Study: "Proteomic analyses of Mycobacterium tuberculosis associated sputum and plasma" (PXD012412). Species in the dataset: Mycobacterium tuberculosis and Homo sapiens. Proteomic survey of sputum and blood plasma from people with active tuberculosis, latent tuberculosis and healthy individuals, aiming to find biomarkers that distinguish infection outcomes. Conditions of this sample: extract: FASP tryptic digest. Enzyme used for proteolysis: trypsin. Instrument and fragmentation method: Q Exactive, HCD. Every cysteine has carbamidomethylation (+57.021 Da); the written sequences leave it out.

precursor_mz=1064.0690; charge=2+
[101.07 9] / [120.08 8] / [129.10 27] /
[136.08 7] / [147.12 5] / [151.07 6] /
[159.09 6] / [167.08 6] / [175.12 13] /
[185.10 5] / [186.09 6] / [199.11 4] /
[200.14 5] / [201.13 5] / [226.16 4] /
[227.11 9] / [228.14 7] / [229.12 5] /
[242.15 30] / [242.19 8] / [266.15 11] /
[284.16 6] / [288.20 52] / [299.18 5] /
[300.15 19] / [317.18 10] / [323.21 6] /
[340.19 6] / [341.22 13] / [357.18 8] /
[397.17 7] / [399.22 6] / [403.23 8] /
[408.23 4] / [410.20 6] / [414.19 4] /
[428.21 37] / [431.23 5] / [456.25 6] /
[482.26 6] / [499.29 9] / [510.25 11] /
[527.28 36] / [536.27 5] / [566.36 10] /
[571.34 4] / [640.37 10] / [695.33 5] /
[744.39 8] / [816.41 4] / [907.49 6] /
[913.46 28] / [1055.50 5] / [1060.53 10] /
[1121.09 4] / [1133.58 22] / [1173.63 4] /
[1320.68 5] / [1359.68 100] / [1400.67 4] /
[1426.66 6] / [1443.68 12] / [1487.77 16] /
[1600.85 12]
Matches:
  ADLQVLKPEPELVYEDLR (confident, 99%)
Formula: C96H155N23O31; Monoisotopic mass: 2126.1259 Da; Precursor mass error: -1.2 ppm; Matched intensity: 56%; Bonds covered: 11 of 17; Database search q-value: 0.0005; From protein: Polymeric immunoglobulin receptor (PIGR, P01833); Taxon: Homo sapiens; Termini: one end was not made by the enzyme; Order taken from the database: A1-L3, P8-E9, P10-E11, L12-V13, Y14-E15
Ions assigned:
[101.07 9] (none) / [120.08 8] (none) / [129.10 27] (none) /
[136.08 7] (Y immonium) / [147.12 5] (none) / [151.07 6] (none) /
[159.09 6] (none) / [167.08 6] (none) / [175.12 13] (y1) /
[185.10 5] (none) / [186.09 6] (none) / [199.11 4] (none) /
[200.14 5] (none) / [201.13 5] (none) / [226.16 4] (none) /
[227.11 9] (none) / [228.14 7] (none) / [229.12 5] (none) /
[242.15 30] (none) / [242.19 8] (none) / [266.15 11] (none) /
[284.16 6] (none) / [288.20 52] (y2) / [299.18 5] (none) /
[300.15 19] (b3) / [317.18 10] (none) / [323.21 6] (none) /
[340.19 6] (int. PEL) / [341.22 13] (int. LQV) / [357.18 8] (int. DLQ) /
[397.17 7] (none) / [399.22 6] (none) / [403.23 8] (y3) /
[408.23 4] (none) / [410.20 6] (b4-H2O) / [414.19 4] (none) /
[428.21 37] (b4) / [431.23 5] (none) / [456.25 6] (int. DLQV) /
[482.26 6] (none) / [499.29 9] (a5) / [510.25 11] (b5-NH3) /
[527.28 36] (b5) / [536.27 5] (none) / [566.36 10] (none) /
[571.34 4] (none) / [640.37 10] (b6) / [695.33 5] (y5) /
[744.39 8] (y12++) / [816.41 4] (none) / [907.49 6] (y7) /
[913.46 28] (none) / [1055.50 5] (none) / [1060.53 10] (none) /
[1121.09 4] (none) / [1133.58 22] (y9) / [1173.63 4] (none) /
[1320.68 5] (none) / [1359.68 100] (y11) / [1400.67 4] (none) /
[1426.66 6] (none) / [1443.68 12] (none) / [1487.77 16] (y12) /
[1600.85 12] (y13)